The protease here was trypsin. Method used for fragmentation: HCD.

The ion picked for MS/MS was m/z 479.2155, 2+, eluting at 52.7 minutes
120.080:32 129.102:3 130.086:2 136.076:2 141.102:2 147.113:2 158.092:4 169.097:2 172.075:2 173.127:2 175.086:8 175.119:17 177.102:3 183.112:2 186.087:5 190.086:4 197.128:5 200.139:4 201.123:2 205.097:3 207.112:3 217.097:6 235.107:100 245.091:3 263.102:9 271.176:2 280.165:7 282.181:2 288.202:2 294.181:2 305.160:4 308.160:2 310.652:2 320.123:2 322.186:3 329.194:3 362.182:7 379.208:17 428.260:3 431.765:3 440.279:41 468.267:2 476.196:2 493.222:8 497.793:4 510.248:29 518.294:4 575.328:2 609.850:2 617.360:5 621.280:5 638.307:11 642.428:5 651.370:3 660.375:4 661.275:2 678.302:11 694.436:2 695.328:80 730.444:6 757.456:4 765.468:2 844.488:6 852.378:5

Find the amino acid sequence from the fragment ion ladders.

Precursor: m/z 479.2155; charge: 2+; neutral mass: 956.416 Da.

Take water plus a proton (19.018) as the start and read the y series from the C-terminus:
y1 175.119: +156.101 = R
y2 322.186: +147.067 = F
y3 379.208: +57.022 = G
y4 510.248: +131.040 = M
y5 638.307: +128.059 = Q
y6 695.328: +57.021 = G
Beyond the last y ion, up to the whole peptide (MH+): 262.10 = maybe D + F, or M + M; order not shown

b ions read from the N-terminal end; the starting point is a proton (1.007):
b2 263.102: +262.095 = maybe D + F, or M + M; order not shown
b3 320.123: +57.021 = G

Combined: {262.095}GQMGFR. These steps give only the mass of each gap.

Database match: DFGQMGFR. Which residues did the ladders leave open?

Gap 262.095 -> DF (262.095)
The whole peptide comes to 956.417 Da, against 956.416 measured.

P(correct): 99%
Fragment ions:
120.080,Imm-F
158.092,y1-NH3
175.119,y1
177.102,int. FG-CO
186.087,int. GQ
205.097,int. FG
235.107,a2
245.091,b2-H2O
263.102,b2
305.160,y2-NH3
320.123,b3
322.186,y2
362.182,y3-NH3
379.208,y3
493.222,y4-NH3
510.248,y4
621.280,y5-NH3
638.307,y5
678.302,y6-NH3
695.328,y6